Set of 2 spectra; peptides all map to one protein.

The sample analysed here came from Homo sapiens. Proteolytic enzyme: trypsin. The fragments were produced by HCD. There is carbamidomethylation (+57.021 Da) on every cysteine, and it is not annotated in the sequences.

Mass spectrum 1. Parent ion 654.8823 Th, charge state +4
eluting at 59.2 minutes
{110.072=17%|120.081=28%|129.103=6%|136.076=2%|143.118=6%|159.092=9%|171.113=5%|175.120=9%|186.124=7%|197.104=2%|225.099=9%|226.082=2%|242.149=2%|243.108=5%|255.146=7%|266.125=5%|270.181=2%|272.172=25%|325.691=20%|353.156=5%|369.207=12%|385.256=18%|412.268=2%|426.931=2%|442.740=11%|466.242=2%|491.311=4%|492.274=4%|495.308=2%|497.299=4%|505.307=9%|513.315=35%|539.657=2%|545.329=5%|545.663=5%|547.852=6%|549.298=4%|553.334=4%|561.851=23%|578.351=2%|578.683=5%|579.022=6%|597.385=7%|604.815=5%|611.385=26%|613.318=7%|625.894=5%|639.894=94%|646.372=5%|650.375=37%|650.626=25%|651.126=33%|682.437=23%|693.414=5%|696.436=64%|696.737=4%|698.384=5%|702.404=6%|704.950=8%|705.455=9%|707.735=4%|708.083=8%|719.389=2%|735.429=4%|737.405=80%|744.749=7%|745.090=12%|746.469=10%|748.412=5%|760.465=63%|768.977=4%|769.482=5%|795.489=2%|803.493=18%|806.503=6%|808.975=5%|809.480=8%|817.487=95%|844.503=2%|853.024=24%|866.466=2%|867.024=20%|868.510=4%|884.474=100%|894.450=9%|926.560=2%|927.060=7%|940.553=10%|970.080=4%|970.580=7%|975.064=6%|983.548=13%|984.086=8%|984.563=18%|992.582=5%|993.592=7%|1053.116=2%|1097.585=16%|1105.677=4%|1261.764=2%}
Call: ANRRVLLWLVGLQNVFSHQLPR
Confidence in the match: 99%
Labelled peaks: 884.474 y7 | 817.487 b14++ | 639.894 b11++ | 737.405 y6 | 696.436 b12++ | 760.465 b13++ | 650.375 y5 | 513.315 y4 | 120.081 immonium F | 611.385 b10++ | 272.172 y2 | 650.626 precursor-NH3++++ | 561.851 b9++ | 867.024 b15++ | 325.691 y5++ | 385.256 y3 | 110.072 immonium H | 1097.585 y9 | 983.548 y8 | 745.090 b19+++ M+1 | 369.207 y6++ | 442.740 y7++ | 940.553 b16++ | 225.099 SH internal | 175.120 y1 | 505.307 b8++ | 159.092 immonium W | 809.480 b14-NH3++ M+1 | 255.146 y2-NH3 | 744.749 b19+++ | 143.118 GL-CO internal | 975.064 b17-H2O++ | 806.503 b7-NH3 | 545.663 b14+++ M+1 | 243.108 QN internal | 353.156 SHQ internal | 698.384 y12++ | 604.815 y10-NH3++ | 171.113 GL internal | 808.975 b14-NH3++ | 545.329 b14+++ | 992.582 b8-NH3 | 266.125 HQ internal | 693.414 b6-NH3 | 1105.677 b9-NH3 | 492.274 y8++ | 549.298 y9++ | 553.334 b9-NH3++ | 466.242 SHQL internal | 426.931 b11+++ | 242.149 LQ internal | 719.389 y6-H2O | 866.466 y7-H2O | 270.181 LVG internal | 412.268 b7++ | 197.104 SH-CO internal | 1261.764 b11-NH3 | 495.308 y4-H2O | 578.351 b15+++

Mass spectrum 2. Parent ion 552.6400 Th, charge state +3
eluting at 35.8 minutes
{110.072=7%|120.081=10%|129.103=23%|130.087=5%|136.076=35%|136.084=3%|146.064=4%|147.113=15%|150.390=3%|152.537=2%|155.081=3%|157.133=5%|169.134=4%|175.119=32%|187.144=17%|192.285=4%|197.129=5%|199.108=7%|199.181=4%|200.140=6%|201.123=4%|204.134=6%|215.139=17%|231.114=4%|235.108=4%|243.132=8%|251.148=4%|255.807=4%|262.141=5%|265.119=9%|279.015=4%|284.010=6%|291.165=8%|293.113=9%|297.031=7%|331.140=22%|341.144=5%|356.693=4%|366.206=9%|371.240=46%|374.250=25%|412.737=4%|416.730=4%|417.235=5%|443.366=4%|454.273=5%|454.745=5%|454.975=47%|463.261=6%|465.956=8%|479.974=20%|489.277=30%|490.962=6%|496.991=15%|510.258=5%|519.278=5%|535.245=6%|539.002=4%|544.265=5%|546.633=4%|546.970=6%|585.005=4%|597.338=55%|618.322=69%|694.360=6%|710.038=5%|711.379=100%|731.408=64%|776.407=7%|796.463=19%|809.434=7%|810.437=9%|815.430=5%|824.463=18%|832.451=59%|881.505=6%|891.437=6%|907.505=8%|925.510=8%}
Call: RTLPENLTLEDAKR
Confidence in the match: 99%
Labelled peaks: 711.379 b6 | 618.322 y5 | 731.408 y6 | 832.451 y7 | 597.338 b5 | 371.240 b3 | 175.119 y1 | 489.277 y4 | 374.250 y3 | 824.463 b7 | 187.144 TL-CO internal | 215.139 TL internal | 366.206 y6++ | 243.132 LE internal | 907.505 b8-H2O | 925.510 b8 | 546.970 precursor-NH3+++ | 200.140 AK internal | 463.261 b8++ | 694.360 b6-NH3 | 341.144 PEN internal | 197.129 TL-H2O internal | 454.745 b8-NH3++ | 815.430 y7-NH3 | 412.737 b7++ | 546.633 precursor-H2O+++ | 416.730 y7++

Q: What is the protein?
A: Histone acetyltransferase KAT2A (KAT2A, Q92830).

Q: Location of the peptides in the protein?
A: RTLPENLTLEDAKR (434-447), ANRRVLLWLVGLQNVFSHQLPR (512-533).

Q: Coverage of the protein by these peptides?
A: 4% of the sequence (36 out of 837 residues).